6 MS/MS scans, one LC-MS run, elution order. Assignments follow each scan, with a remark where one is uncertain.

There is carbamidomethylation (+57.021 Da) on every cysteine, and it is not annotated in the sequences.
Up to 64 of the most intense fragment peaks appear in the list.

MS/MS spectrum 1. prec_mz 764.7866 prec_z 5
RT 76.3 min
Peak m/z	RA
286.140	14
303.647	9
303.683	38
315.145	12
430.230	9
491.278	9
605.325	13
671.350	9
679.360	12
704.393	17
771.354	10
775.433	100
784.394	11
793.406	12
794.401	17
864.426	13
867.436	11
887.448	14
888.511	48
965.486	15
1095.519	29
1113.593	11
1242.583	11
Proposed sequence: LN[Deamidated]YDLHQYTSQGHIEGFKNTLDLNQIAVNKDTK isolated at M+1 (confidence 0.20); LNYDLHQYTSQGHIEGFKN[Deamidated]TLDLNQIAVNKDTK isolated at M+1 (confidence 0.15); LNYDLHQYTSQGHIEGFKNTLDLNQIAVNKDTK isolated at M+2 (confidence 0.10); LNYDLHQYTSQGHIEGFKNTLDLN[Deamidated]QIAVNKDTK isolated at M+1 (confidence 0.05)
Peak labels under the best match: y4 = 491.278 | y5 = 605.325 | y6 = 704.393 | y7 = 775.433 | y8 = 888.511 | y10-NH3 = 1113.593 | y12-NH3²⁺ = 671.350

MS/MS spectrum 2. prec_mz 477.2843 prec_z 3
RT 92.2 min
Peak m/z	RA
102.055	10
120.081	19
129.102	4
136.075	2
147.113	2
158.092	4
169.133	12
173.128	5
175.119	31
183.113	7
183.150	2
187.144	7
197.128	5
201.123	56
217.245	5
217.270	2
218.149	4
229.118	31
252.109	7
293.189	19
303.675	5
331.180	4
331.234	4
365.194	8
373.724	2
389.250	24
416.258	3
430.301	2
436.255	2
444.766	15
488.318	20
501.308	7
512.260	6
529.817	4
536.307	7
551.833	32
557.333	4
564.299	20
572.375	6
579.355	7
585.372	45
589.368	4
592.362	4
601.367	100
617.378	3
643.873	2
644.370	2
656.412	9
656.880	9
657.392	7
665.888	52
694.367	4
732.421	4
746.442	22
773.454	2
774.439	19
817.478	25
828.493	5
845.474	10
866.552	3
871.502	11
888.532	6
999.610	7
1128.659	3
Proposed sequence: no confident match

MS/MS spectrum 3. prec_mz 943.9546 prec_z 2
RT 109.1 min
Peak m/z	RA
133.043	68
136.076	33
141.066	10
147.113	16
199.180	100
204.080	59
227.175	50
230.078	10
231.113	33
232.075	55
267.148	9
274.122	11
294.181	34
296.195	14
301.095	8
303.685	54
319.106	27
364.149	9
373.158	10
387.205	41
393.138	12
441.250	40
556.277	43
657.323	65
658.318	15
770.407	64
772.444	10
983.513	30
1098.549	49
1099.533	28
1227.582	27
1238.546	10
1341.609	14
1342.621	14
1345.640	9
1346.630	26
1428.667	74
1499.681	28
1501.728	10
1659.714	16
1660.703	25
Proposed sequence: LICASNEN[Deamidated]NVLTDFFK isolated at M+1 (confidence 0.85)
Peak labels: y1 = 147.113 | y2 = 294.181 | y3 = 441.250 | y4 = 556.277 | y5 = 657.323 | y6 = 770.407 | y8 = 983.513 | y9 = 1098.549 | y10 = 1227.582 | y12 = 1428.667 | y14 = 1659.714 | b2 = 227.175 | b3 = 387.205 | a2 = 199.180 | CA-CO internal = 204.080 | N[Deamidated]N internal = 230.078 | CA internal = 232.075 | IC internal = 274.122 | CAS-H2O internal = 301.095 | CAS internal = 319.106 | TDF internal = 364.149 | imm(C(cam)) = 133.043 | y14 isotope = 1660.703

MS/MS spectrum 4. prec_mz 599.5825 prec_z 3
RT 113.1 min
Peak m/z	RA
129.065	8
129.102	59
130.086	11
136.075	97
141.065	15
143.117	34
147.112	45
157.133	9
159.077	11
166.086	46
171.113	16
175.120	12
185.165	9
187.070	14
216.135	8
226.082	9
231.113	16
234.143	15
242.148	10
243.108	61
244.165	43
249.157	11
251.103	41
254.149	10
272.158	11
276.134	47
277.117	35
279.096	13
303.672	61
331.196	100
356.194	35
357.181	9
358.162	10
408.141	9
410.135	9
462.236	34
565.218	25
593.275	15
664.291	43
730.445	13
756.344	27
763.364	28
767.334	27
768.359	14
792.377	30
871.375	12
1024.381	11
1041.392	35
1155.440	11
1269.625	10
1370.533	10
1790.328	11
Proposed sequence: ADLQDVMMDYMMPSK + a sodium ion in place of a proton (+21.982 Da) (site open) (confidence 0.90)
Peak labels: y1 = 147.112 | y2 = 234.143 | y3 = 331.196 | y4 = 462.236 | y5 = 593.275 | y6 = 756.344 | b2 = 187.070 | b5 = 565.218 | b6 = 664.291 | b9 = 1041.392 | y1-H2O = 129.102 | y1-NH3 = 130.086 | y2-H2O = 216.135 | a2 = 159.077 | a3 = 272.158 | MDY internal = 410.135 | imm(Y) = 136.075

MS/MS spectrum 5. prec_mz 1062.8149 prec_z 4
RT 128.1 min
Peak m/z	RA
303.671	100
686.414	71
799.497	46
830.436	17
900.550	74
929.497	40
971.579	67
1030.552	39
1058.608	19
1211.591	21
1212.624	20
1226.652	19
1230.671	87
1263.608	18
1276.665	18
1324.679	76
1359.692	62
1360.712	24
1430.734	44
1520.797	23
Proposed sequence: EKFTSLLNDYLPVPDVKDYIVTPAVAEN[Deamidated]GSATLGNLALAK (confidence 0.85)
Peak labels: y7 = 686.414 | y8 = 799.497 | y9 = 900.550 | y10 = 971.579 | y11 = 1058.608 | y13 = 1230.671 | y14 = 1359.692 | y15 = 1430.734 | y39⁴⁺ = 1030.552 | b10 = 1211.591 | b11 = 1324.679 | b13 = 1520.797

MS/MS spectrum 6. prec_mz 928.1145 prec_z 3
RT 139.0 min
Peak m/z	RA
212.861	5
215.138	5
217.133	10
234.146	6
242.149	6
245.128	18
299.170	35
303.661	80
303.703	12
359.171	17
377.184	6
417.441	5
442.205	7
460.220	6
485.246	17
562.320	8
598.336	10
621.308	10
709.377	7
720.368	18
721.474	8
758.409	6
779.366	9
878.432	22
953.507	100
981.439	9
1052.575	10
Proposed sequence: GIQWLSYGSM[Oxidation]PFN[Deamidated]TMVPFFTQVSK (confidence 0.45); GIQWLSYGSMPFNTM[Oxidation]VPFFTQVSK isolated at M+1 (confidence 0.25); GIQWLSYGSM[Oxidation]PFNTMVPFFTQVSK isolated at M+1 (confidence 0.20)
Peak labels under the best match: y2 = 234.146 | y5 = 562.320 | y6 = 709.377 | y8 = 953.507 | y9 = 1052.575 | b3 = 299.170 | b4 = 485.246 | b5 = 598.336 | PF-CO internal = 217.133 | IQ internal = 242.149 | PF internal = 245.128 | FTQ-H2O internal = 359.171 | FTQ internal = 377.184 | PFFTQV internal = 720.368

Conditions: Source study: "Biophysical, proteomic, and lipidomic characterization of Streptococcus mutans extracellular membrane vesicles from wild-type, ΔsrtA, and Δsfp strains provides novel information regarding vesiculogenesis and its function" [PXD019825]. Sampled organism(s): Streptococcus mutans serotype C. Recorded for this sample: material: cytoplasmic membrane; medium: Terleckyj defined medium; genotype: wild type. Cleaved with trypsin. The measurements were made on Q Exactive HF.